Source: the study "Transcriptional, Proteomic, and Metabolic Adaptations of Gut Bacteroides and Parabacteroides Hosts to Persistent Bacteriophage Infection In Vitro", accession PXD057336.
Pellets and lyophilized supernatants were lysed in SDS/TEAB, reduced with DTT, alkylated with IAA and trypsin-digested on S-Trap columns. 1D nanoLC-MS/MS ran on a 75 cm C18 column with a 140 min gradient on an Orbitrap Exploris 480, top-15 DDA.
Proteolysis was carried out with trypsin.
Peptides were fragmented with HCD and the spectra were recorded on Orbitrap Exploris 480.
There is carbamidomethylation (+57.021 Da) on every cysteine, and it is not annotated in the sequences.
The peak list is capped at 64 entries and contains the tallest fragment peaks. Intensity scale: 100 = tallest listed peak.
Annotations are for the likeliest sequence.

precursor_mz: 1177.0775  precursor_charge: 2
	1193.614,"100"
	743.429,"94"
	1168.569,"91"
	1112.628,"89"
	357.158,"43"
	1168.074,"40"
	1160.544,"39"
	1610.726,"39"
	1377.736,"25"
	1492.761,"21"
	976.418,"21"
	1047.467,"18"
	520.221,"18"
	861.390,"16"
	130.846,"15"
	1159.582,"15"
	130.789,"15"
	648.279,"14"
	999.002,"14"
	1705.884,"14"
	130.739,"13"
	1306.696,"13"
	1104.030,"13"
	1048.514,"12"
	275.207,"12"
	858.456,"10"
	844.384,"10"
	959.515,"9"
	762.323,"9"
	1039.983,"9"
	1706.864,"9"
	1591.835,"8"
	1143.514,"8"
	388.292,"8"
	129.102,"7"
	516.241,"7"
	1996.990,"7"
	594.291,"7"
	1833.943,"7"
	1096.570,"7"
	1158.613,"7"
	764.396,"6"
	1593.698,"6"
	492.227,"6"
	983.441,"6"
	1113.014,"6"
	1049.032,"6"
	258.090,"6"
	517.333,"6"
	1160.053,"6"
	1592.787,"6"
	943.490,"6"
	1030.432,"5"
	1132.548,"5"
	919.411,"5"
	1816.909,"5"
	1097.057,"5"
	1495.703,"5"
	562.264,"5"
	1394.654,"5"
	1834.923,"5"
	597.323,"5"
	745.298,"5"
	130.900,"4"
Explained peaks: y2 +KK 275.207, y3 +I 388.292, y4 +E 517.333, y6 +PE 743.429, y7 +D 858.456, y8 +T 959.515, y9 +H 1096.570, y10 +P 1193.614, y11 +L 1306.696, y12 +A 1377.736, y13 +D 1492.761, y14 +V 1591.835, y15 +N 1705.884, y16 +Q 1833.943, y17 +Y 1996.990, y17++ 999.002, y19++ +PV 1097.057, b2 +CP 258.090, b3 +V 357.158, b4 +Y 520.221, b5 +Q 648.279, b6 +N 762.323, b7 +V 861.390, b8 +D 976.418, b9 +A 1047.467, b10 +L 1160.544, b12 +PH 1394.654, b13 +T 1495.703, b14 +D 1610.726, b17++ +PEE 983.441, b18++ +I 1039.983, b19++ +K 1104.030, y1-H2O 129.102, y16-NH3 1816.909, b6-NH3 745.298, b9-NH3 1030.432, b10-NH3 1143.514, b14-NH3 1593.698, a4 492.227, a10 1132.548, prec-H2O++ 1168.074, prec-NH3++ 1168.569, internal-PEEIK 597.323
Possible identities: {"CPVYQNVDALPHTDPEEIKK": "99%"}
Modifications: only the fixed ones
Formula: C103H161N27O34S
Bonds covered: 18 of 19
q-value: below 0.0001
Precursor neutral mass: 2352.140 Da